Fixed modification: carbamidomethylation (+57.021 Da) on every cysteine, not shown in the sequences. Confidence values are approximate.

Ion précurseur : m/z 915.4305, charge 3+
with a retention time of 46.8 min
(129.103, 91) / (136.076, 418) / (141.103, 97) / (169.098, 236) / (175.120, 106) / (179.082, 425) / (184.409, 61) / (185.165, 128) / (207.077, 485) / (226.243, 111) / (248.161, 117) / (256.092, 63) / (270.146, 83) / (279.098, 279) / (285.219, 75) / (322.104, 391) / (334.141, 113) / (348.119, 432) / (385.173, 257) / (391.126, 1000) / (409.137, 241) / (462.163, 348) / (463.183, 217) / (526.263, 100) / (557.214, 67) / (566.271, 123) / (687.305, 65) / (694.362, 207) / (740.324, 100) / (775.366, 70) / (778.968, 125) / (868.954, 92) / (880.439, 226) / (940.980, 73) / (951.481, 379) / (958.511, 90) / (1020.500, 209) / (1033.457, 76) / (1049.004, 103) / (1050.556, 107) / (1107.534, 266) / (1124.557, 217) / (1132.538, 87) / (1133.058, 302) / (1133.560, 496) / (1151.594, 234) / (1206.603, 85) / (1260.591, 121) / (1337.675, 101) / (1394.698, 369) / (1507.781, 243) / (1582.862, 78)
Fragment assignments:
175.12	y1+
566.27	y4+
694.36	y5+
880.44	y6+
951.48	y7+
1050.56	y8+
1151.59	y9+
1337.68	y10+
1394.70	y11+
1507.78	y12+
868.95	y15++
940.98	y17++
1049.00	y19++
1133.06	y21++
207.08	b1+
322.10	b2+
409.14	b3+
1124.56	y21-NH3++
1260.59	y24-H2O++
391.13	b3-H2O+
462.16	b4-H2O+
179.08	a1+
141.10	int AP-CO
169.10	int AP
270.15	int PAT
385.17	int PATD
136.08	immonium Y
1133.56	y21++ isotope
Interpretation: [+43.0058]-YDSAPATDGSGTALGWTVAWKNNYR
Confidence: 90%
Modified residues: carbamylation on the N-terminus
Elemental formula: C121H174N34O40
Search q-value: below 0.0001
Source protein: Streptavidin (P22629)
Residues: 84-108
Species: Streptomyces avidinii
Order taken from the database: P5-A6, T7-D8, G9-S10, G11-A13, N22-Y24

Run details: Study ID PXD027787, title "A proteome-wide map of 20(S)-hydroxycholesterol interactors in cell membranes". Sampled organism(s): Mus musculus. Recorded for this sample: strain: NIH3T3; material: cell lysate; extract: biotinylated 20(S)-hydroxycholesterol probe pulldown. Proteins were subjected to digestion with trypsin. Note that fragmentation was by HCD.